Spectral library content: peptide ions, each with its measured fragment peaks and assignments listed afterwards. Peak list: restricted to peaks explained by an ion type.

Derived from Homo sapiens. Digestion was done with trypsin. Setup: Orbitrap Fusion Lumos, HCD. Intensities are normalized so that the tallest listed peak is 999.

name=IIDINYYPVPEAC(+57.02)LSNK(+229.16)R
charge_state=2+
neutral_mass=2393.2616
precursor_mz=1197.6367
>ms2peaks
1500.817(999) (y11 iso1)
1303.693(737) (y9)
1499.814(693) (y11)
342.202(553) (b3)
652.353(325) (y9++)
750.914(229) (y11++ iso1)
750.413(226) (y11++)
343.161(197) (int(DIN))
199.180(191) (a2)
832.448(186) (y12++ iso1)
506.225(185) (int(DINY))
1077.604(177) (y7)
391.198(164) (int(INY))
1286.672(142) (y9-NH3)
201.123(141) (int(LS))
732.389(140) (b6)
250.119(136) (int(NY-CO))
227.175(124) (b2)
427.292(124) (a4)
831.944(123) (y12++)
1482.792(121) (y11-NH3)
441.177(115) (int(NYY))
230.170(114) (intact tag)
228.134(101) (int(IN))
278.113(97) (int(NY))
455.285(91) (b4)
229.118(90) (int(ID))
1662.902(76) (y12)
456.243(75) (int(IDIN))
136.076(71) (immonium Y)
569.331(69) (b5)
1006.562(68) (y6)
552.303(66) (b5-NH3)
846.533(59) (y5)
646.413(52) (y3)
1060.571(46) (y7-NH3)
1189.630(46) (y8-NH3)
175.119(44) (y1)
715.369(44) (b6-NH3)
716.434(42) (y4-NH3)
532.382(36) (y2)
197.129(33) (int(PV))
Probability correct: 99%

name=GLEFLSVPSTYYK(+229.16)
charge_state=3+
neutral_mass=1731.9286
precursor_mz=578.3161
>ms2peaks
376.276(999) (y1)
539.339(846) (y2)
136.076(645) (immonium Y)
230.170(615) (intact tag)
143.118(407) (a2)
702.402(304) (y3)
120.081(284) (immonium F)
803.447(214) (y4)
987.530(200) (y6)
890.475(163) (y5)
171.113(153) (b2)
268.129(147) (int(PST-H2O))
330.181(112) (int(FLS-H2O))
185.092(88) (int(PS))
300.156(85) (b3)
249.124(84) (int(EF-CO))
233.165(78) (int(FL-CO))
157.097(67) (int(PS-CO))
167.081(67) (int(PS-H2O))
201.123(66) (int(LS))
277.118(64) (int(EF))
169.134(61) (int(VP-CO))
243.134(60) (int(LE))
393.227(54) (y4-H2O++)
494.271(54) (y6++)
286.139(53) (int(PST))
197.128(50) (int(VP))
173.129(43) (int(LS-CO))
261.159(40) (int(FL))
348.193(37) (int(FLS))
Probability correct: 99%

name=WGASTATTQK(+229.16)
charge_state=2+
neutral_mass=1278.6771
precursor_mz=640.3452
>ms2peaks
706.428(999) (y4)
605.381(770) (y3)
777.465(743) (y5)
376.276(673) (y1)
159.092(602) (immonium W)
504.335(576) (y2)
244.108(529) (b2)
230.170(475) (intact tag)
878.511(368) (y6)
965.542(327) (y7)
315.145(309) (b3)
1093.599(226) (y9)
487.308(135) (y2-NH3)
759.453(114) (y5-H2O)
1036.578(75) (y8)
860.496(67) (y6-H2O)
380.232(62) (y5-H2O++)
688.415(59) (y4-H2O)
173.092(53) (int(TA))
430.757(51) (y6-H2O++)
485.216(50) (b5-H2O)
947.529(46) (y7-H2O)
486.324(45) (y2-H2O)
587.366(44) (y3-H2O)
1075.591(44) (y9-H2O)
384.168(44) (b4-H2O)
216.097(40) (int(GAS))
402.173(35) (b4)
198.087(34) (int(GAS-H2O))
145.097(29) (int(TA-CO))
155.081(27) (int(TA-H2O))
689.406(27) (y4-NH3)
760.431(23) (y5-NH3)
Probability correct: 99%